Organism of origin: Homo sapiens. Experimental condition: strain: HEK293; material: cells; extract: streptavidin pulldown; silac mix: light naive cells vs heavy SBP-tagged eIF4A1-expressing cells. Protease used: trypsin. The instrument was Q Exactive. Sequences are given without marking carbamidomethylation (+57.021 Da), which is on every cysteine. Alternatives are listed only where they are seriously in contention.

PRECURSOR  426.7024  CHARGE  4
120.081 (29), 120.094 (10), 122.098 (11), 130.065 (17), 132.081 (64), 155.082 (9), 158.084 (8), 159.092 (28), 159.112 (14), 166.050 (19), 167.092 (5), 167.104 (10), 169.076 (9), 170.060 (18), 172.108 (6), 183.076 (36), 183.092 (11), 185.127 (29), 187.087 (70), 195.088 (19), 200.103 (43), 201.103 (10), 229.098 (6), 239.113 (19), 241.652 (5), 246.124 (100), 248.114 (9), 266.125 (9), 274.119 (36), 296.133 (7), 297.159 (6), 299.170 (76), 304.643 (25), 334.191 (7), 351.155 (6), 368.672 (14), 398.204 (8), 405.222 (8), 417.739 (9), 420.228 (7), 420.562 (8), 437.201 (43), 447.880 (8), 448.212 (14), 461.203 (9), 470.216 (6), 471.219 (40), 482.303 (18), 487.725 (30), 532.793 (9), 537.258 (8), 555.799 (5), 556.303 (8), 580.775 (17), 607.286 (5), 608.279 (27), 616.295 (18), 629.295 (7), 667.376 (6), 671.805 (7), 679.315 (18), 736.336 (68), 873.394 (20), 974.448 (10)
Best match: SWAQASVTHGAHGDGGR[Label:13C(6)15N(4)]
Reliability: 99%
Modified residues: a heavy SILAC label on R17; Formula: C64[13C]6H104N22[15N]4O24; Intensity explained: 59%; From protein: Protein PRRC2A (PRRC2A, P48634); Location: 141-157; Species: Homo sapiens; Measured neutral mass: 1702.780 Da; Order not fixed by the main ion series: S1-W2, A3-Q4, G13-D14
Peak labels:
ion	m/z
immonium W	159.092
internal HG-CO	167.092
internal AQ-CO	172.108
y1	185.127
internal HG	195.088
internal AQ	200.103
internal TH	239.113
a2	246.124
internal HGA	266.125
b2	274.119
y6-NH3++	296.133
y3	299.170
y6++	304.643
y8++	368.672
y9++	437.201
y5	471.219
y10++	487.725
y11++	537.258
y12++	580.775
y13-H2O++	607.286
y6	608.279
y13++	616.295
y14-NH3++	671.805
y7	679.315
y8	736.336
y9	873.394
y10	974.448